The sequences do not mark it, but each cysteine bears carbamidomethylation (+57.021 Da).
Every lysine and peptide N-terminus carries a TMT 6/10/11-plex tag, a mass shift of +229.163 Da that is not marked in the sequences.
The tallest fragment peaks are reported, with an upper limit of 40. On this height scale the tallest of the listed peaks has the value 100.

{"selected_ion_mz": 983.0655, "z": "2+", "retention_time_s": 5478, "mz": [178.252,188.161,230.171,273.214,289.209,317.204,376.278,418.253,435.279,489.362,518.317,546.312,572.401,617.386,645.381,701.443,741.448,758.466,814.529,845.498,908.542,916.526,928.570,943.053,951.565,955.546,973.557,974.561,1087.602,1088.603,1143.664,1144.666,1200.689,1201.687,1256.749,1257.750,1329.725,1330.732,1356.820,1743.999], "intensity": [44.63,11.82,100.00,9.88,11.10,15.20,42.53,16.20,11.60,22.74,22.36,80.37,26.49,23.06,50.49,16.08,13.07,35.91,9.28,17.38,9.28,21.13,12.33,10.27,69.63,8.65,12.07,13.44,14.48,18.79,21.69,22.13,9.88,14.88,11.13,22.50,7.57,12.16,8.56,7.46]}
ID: STQVLSQNLEM(+15.99)LK (very high)
Modified residues: oxidation on M11 | Molecular formula: C79[13C]8H151N19[15N]2O27S | Intensity explained: 72% | Backbone bonds with an ion: 12 of 12 | Source protein: Methyl-accepting chemotaxis sensory transducer (Dhaf_4636, B8FXN6) | Protein positions: 334-346 | Organism: Desulfitobacterium hafniense | Order taken from the database: none
Peak annotations: 230.171 is intact tag | 289.209 is a1 | 317.204 is b1 | 376.278 is y1 | 418.253 is b2 | 489.362 is y2 | 518.317 is a3 | 546.312 is b3 | 572.401 is y3-CH4SO | 617.386 is a4 | 645.381 is b4 | 701.443 is y4-CH4SO | 758.466 is b5 | 814.529 is y5-CH4SO | 845.498 is b6 | 928.570 is y6-CH4SO | 955.546 is b7-H2O | 973.557 is b7 | 974.561 is b7 isotope | 1087.602 is b8 | 1088.603 is b8 isotope | 1143.664 is y8-CH4SO | 1144.666 is y8-CH4SO isotope | 1200.689 is b9 | 1256.749 is y9-CH4SO | 1329.725 is b10 | 1330.732 is b10 isotope

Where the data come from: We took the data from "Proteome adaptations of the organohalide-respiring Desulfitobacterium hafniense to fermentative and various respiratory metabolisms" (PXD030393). Organism: Desulfitobacterium hafniense DCB-2. The sample: strain: DCB-2; material: cells; extract: OFF-Gel peptide fraction; fraction: 07. Enzyme: trypsin. Fragmentation: HCD; instrument: Orbitrap Fusion Lumos.